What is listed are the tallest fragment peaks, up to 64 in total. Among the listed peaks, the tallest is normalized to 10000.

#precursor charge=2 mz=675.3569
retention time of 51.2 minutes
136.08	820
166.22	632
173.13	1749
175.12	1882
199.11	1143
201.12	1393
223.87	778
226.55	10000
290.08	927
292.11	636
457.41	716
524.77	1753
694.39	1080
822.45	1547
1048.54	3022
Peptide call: SLTPEQTAAYLR (confidence 90%)
PTMs: none; Formula: C59H96N16O20; Matched intensity: 51%; Bonds covered: 5 of 11; Source protein: DUF1688-domain-containing protein (FOMPIDRAFT_1121350, S8FHM0); Residues: 6-17; Precursor neutral mass: 1348.699 Da
Peak labels:
| m/z | ion |
|---|---|
| 136.08 | Y immonium |
| 173.13 | a2+ |
| 175.12 | y1+ |
| 199.11 | internal TP |
| 201.12 | b2+ |
| 524.77 | y9++ |
| 694.39 | y6+ |
| 822.45 | y7+ |
| 1048.54 | y9+ |

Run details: Material from Fomitopsis pinicola was analysed. Protease used: trypsin. Acquired on Orbitrap Exploris 480.